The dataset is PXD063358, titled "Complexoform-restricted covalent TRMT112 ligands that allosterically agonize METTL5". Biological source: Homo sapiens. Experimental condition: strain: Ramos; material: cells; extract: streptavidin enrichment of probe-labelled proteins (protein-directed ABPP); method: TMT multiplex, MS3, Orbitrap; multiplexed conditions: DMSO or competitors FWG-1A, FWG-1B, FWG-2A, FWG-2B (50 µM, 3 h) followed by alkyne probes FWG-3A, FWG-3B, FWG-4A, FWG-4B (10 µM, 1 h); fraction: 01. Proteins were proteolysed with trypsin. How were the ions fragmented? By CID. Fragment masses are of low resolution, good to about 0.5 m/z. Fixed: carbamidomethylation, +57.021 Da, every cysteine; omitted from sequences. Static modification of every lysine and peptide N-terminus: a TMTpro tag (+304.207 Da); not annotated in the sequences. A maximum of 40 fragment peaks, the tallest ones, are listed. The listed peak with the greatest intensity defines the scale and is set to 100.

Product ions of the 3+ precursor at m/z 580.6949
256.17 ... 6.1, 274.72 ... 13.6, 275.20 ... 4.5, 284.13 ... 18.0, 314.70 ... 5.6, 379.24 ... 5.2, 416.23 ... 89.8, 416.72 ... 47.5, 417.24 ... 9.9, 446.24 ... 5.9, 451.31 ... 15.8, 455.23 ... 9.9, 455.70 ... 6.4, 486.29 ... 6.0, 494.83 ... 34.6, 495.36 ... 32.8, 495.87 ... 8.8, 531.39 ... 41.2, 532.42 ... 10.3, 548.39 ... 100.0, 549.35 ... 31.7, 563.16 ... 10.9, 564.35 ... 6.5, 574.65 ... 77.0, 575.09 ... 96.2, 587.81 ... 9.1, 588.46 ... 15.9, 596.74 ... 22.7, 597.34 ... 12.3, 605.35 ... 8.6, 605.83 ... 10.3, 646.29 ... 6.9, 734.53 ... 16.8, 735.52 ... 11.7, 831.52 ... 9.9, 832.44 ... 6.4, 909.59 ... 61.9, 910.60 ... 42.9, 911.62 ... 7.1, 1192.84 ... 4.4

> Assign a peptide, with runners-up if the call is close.
#1 ILPPPSPWPK (secure, 99%)

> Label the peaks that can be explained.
{"y2²⁺": 274.72, "b3²⁺": 314.70, "y4²⁺": 416.23, "b6-H2O²⁺": 446.24, "y1": 451.31, "b6²⁺": 455.23, "b7-H2O²⁺": 494.83, "b2": 531.39, "b2 M+1": 532.42, "y2": 548.39, "y2 M+1": 549.35, "prec-H2O³⁺": 575.09, "b8-H2O²⁺": 587.81, "b8²⁺": 597.34, "y8²⁺": 605.83, "y3": 734.53, "y4": 831.52, "y4 M+1": 832.44, "b6": 909.59, "b6 M+1": 910.60, "b8": 1192.84}

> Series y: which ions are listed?
y1, y2, y3, y4 and y8.

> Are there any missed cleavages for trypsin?
Missed cleavages: none.